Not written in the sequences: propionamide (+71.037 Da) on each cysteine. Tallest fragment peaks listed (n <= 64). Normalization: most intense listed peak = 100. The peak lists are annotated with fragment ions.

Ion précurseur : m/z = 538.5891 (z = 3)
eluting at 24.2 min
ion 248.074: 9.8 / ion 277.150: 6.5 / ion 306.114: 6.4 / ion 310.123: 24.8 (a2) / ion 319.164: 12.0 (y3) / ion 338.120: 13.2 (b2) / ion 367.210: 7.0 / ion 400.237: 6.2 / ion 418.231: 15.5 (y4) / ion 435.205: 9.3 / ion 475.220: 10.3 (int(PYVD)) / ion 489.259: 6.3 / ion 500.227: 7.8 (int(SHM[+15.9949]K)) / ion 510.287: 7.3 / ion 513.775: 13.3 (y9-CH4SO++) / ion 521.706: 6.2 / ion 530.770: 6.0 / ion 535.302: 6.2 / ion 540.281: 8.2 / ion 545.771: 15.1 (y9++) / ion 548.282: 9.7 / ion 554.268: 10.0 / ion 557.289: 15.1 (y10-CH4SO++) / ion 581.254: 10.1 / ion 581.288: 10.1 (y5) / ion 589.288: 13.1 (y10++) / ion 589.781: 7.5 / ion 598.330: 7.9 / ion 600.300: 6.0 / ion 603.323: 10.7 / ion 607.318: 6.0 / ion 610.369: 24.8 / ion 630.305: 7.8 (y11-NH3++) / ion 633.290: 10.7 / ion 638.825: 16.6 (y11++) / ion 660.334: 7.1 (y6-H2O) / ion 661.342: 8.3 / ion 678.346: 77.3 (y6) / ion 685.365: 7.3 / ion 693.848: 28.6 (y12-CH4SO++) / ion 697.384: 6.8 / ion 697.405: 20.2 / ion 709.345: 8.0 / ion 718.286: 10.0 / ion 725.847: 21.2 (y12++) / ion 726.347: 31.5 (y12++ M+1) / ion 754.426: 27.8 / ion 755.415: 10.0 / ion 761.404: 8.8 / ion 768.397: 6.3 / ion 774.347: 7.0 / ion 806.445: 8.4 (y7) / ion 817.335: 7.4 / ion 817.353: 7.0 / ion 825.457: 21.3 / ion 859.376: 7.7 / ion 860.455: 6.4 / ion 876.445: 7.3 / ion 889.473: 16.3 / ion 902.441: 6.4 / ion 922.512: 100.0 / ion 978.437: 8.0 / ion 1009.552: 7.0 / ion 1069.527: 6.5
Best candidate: YCVSHM[+15.9949]KPYVDGK [95%]
Elemental formula: C71H108N18O21S2 | Calculated mass: 1612.7378 Da | Precursor error: +4.8 ppm | Share of listed intensity explained: 41% | Backbone bonds with an ion: 9 of 12 | Protein's organism: Homo sapiens | Neutral mass: 1612.745 Da | Order not fixed by the main ion series: H5-M6, D11-K13

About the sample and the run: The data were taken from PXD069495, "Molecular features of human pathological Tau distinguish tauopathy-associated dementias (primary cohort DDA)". Biological source: Homo sapiens. Sample details: material: cerebral cortex; clinical group: Alzheimer disease; extract: sarkosyl-insoluble fraction. For digestion, trypsin was used. Acquired on timsTOF Pro.